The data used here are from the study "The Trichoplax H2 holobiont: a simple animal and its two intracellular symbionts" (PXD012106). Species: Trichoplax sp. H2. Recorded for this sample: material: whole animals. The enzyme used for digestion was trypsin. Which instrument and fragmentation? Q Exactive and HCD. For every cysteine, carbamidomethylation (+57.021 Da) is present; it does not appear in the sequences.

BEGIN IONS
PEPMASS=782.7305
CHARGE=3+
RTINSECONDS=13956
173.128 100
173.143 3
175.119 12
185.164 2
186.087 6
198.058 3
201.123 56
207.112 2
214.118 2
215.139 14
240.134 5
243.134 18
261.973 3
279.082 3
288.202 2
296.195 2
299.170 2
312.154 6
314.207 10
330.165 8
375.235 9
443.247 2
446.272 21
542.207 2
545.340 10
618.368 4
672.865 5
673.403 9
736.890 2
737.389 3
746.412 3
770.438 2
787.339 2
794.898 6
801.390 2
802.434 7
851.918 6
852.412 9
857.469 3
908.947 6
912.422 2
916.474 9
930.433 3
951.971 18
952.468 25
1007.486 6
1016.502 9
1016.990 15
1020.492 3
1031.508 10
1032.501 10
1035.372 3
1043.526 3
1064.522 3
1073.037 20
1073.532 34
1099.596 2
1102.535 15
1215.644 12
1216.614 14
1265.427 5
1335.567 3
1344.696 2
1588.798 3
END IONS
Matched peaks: none made
Matches: no peptide assigned
Measured neutral mass: 2345.170 Da